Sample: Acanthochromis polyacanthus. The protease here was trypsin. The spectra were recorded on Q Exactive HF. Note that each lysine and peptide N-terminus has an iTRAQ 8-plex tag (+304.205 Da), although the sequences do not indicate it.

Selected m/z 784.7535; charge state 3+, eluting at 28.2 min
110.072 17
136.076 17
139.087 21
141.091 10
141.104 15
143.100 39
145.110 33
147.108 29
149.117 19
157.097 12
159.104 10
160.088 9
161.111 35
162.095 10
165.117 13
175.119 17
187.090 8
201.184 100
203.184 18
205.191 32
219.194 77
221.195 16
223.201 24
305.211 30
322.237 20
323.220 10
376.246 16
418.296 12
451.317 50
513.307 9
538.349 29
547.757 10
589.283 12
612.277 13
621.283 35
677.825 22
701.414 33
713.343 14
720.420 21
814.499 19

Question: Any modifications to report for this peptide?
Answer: Yes. What should be reported: oxidation on M3 and oxidation on M5.

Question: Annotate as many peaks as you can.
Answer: 451.317 y1 +K, 538.349 y2 +S, 701.414 y3 +Y, 814.499 y4 +L, 376.246 b1 +A, 513.307 b2 +H, 621.283 b8^2+, 677.825 b9^2+ +L, 713.343 b10^2+ +A, 547.757 b7-18^2+, 612.277 b8-18^2+, 110.072 H immonium, 136.076 Y immonium, 305.211 whole tag

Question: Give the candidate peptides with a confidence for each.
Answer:
- AHM(ox)GM(ox)FTELAILYSK - 99%

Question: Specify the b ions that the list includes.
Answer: b1, b2, b8, b9 and b10.

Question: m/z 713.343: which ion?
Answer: The peak at m/z 713.343 is the ion b10^2+, which here means the first 10 residues (AHMGMFTELA), charge 2+.

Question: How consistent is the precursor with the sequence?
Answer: Calculation gives m/z 784.7566, hence an error of -3.9 ppm.